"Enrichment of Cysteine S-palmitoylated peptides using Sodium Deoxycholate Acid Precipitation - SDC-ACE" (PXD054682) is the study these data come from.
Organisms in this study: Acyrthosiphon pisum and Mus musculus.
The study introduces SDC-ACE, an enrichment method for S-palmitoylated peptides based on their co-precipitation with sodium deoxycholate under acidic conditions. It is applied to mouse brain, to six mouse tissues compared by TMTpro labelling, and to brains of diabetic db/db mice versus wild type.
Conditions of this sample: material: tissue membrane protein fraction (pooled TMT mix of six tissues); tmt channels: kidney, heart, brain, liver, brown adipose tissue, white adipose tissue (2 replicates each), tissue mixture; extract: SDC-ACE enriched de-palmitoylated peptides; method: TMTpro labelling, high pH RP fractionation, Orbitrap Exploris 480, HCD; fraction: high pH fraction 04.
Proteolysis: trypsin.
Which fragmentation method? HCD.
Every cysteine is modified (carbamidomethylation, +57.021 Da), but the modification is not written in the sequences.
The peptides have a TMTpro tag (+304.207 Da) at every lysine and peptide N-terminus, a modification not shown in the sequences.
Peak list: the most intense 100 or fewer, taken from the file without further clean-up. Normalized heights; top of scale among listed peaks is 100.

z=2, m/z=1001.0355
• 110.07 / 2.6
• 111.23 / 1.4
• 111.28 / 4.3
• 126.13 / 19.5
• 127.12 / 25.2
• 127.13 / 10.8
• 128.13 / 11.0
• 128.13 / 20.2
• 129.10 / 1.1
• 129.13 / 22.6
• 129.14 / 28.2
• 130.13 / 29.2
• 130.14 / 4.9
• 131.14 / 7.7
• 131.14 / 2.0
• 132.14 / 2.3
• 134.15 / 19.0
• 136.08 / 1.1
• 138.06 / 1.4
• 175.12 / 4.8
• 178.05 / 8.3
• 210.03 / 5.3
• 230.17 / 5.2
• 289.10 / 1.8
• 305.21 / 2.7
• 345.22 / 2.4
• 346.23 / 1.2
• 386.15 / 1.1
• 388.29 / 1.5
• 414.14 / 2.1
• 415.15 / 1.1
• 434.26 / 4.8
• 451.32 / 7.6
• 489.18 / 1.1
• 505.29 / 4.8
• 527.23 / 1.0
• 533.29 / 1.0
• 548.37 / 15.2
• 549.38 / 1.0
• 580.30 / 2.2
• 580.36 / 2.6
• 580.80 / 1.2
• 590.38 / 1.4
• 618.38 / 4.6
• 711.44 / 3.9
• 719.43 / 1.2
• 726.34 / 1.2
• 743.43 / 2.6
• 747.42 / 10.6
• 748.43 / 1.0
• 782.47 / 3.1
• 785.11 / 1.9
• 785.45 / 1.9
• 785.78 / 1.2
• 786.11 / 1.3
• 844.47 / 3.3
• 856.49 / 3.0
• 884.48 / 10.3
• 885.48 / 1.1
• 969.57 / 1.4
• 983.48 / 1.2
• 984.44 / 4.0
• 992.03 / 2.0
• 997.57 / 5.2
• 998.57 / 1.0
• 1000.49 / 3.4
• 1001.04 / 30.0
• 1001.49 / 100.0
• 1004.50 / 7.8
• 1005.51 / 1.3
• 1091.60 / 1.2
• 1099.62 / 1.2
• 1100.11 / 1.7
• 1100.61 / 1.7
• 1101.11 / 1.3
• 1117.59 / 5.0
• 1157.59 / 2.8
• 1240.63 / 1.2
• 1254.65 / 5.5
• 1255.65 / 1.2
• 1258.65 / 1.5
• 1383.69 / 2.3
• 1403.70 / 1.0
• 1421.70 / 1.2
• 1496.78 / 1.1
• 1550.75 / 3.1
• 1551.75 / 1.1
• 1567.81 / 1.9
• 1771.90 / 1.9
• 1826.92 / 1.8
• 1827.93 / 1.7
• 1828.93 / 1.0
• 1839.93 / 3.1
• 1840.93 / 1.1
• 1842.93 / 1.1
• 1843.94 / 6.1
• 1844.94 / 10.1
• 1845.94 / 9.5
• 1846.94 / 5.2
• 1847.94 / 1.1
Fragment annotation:
  451.32 y1 +K
  580.36 y2 +E
  743.43 y3 +Y
  844.47 y4 +T
  1004.50 y5 +C
  1117.59 y6 +L
  1254.65 y7 +H
  1383.69 y8 +E
  1496.78 y9 +L
  1567.81 y10 +A
  434.26 b1 +E
  505.29 b2 +A
  618.38 b3 +L
  747.42 b4 +E
  884.48 b5 +H
  997.57 b6 +L
  1157.59 b7 +C
  1258.65 b8 +T
  1421.70 b9 +Y
  1550.75 b10 +E
  1240.63 b8-H2O
  1403.70 b9-H2O
  590.38 a3
  719.43 a4
  856.49 a5
  969.57 a6
  992.03 parent-H2O^2+
  1001.04 parent^2+
  110.07 immonium H
  136.08 immonium Y
  305.21 whole tag
  126.13 reporter
  127.12 reporter
  127.13 reporter
  128.13 reporter
  128.13 reporter
  129.13 reporter
  129.14 reporter
  130.13 reporter
  130.14 reporter
  131.14 reporter
  131.14 reporter
  132.14 reporter
  134.15 reporter
  748.43 b4 iso1
  885.48 b5 iso1
  998.57 b6 iso1
  1005.51 y5 iso1
  1255.65 y7 iso1
  1551.75 b10 iso1
First choice: EALEHLCTYEK
Chance of being right: 99%
Chemical formula: C76[13C]14H143N17[15N]4O27S
Calculated mass: 2000.0534 Da
Precursor mass error: +1.5 ppm
Explained intensity: 59%
Cleavages seen: 10 of 10
Protein: N-alpha-acetyltransferase 15, NatA auxiliary subunit (Naa15, Q80UM3)
Location: 208-218
Order taken from the database: none